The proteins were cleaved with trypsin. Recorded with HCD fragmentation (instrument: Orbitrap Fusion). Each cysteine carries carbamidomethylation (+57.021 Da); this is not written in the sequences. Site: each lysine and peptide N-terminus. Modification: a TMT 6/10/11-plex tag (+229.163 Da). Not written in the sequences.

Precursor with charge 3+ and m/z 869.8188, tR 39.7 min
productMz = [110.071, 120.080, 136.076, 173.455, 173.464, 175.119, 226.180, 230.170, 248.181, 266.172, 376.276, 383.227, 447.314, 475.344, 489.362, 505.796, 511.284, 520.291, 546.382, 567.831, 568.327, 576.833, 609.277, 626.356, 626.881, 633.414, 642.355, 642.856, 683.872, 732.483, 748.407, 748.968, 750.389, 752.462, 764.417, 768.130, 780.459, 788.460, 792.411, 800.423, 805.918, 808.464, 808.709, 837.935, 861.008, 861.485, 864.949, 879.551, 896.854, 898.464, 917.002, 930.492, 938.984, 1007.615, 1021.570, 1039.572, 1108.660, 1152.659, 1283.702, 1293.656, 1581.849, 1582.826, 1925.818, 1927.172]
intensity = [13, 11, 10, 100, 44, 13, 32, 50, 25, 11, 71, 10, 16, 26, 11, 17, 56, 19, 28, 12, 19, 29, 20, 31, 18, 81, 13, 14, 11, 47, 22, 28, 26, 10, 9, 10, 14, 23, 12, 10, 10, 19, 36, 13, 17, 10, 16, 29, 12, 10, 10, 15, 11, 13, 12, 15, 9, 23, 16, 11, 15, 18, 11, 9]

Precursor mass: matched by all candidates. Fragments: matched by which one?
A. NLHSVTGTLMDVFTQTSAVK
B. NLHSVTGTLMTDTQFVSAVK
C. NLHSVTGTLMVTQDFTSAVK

NLHSVTGTLMTDTQFVSAVK, listed as B. Count the b and y ions that match: 11 for A, 17 for B and 11 for C.

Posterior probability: 0.90
Identified fragments: 376.276 y1; 475.344 y2; 546.382 y3; 633.414 y4; 732.483 y5; 879.551 y6; 1007.615 y7; 1108.660 y8; 780.459 b5; 1039.572 b8; 520.291 b8++; 1152.659 b9; 576.833 b9++; 1283.702 b10; 642.355 b10++; 750.389 b12++; 864.949 b14++; 1021.570 b8-H2O; 511.284 b8-H2O++; 567.831 b9-H2O++; 683.872 b11-H2O++; 1582.826 b13-H2O; 752.462 a5; 110.071 imm H; 120.080 imm F; 230.170 intact tag; 642.856 b10++ isotope